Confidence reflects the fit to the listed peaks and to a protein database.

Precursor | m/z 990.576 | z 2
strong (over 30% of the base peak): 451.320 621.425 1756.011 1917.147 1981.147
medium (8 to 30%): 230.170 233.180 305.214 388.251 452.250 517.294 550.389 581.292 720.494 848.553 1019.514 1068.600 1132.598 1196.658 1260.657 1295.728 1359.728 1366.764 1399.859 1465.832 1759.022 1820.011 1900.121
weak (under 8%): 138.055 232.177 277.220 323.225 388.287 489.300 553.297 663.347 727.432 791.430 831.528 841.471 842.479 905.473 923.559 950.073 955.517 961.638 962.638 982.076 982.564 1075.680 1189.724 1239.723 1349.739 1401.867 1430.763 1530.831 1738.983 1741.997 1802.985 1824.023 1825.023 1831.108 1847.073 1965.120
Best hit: [TMTpro]-M[Oxidation]EPLNNLQVAVK[TMTpro]
Confidence in the match: 0.99
Calculated monoisotopic mass: 1979.1371 Da
Intensity explained: 52%
Backbone bonds with an ion: 10 of 11
Protein match: AP complex subunit beta (LOC103054037, A0A9F3W2T9)
Protein's organism: Python bivittatus
Observed mass: 1979.137 Da
Order taken from the database: P3-L4
Peak identities:
| m/z | ion |
|---|---|
| 305.214 | whole tag |
| 451.320 | y1 |
| 452.250 | b1 |
| 517.294 | b2-CH4SO |
| 550.389 | y2 |
| 553.297 | a2 |
| 581.292 | b2 |
| 621.425 | y3 |
| 720.494 | y4 |
| 727.432 | b4-CH4SO |
| 791.430 | b4 |
| 831.528 | y5-NH3 |
| 841.471 | b5-CH4SO |
| 848.553 | y5 |
| 905.473 | b5 |
| 955.517 | b6-CH4SO |
| 961.638 | y6 |
| 1019.514 | b6 |
| 1068.600 | b7-CH4SO |
| 1075.680 | y7 |
| 1132.598 | b7 |
| 1189.724 | y8 |
| 1196.658 | b8-CH4SO |
| 1260.657 | b8 |
| 1295.728 | b9-CH4SO |
| 1359.728 | b9 |
| 1366.764 | b10-CH4SO |
| 1399.859 | y10 |
| 1430.763 | b10 |
| 1465.832 | b11-CH4SO |

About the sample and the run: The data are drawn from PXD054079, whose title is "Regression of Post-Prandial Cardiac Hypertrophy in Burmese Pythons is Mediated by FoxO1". The sample derives from Python bivittatus. Experimental condition: material: heart ventricle tissue; mixed: pooled feeding timepoints (TMT multiplex). The digest was prepared with trypsin. Spectra from Q Exactive HF-X. Charge deconvolution was applied to those fragments whose charge was readable.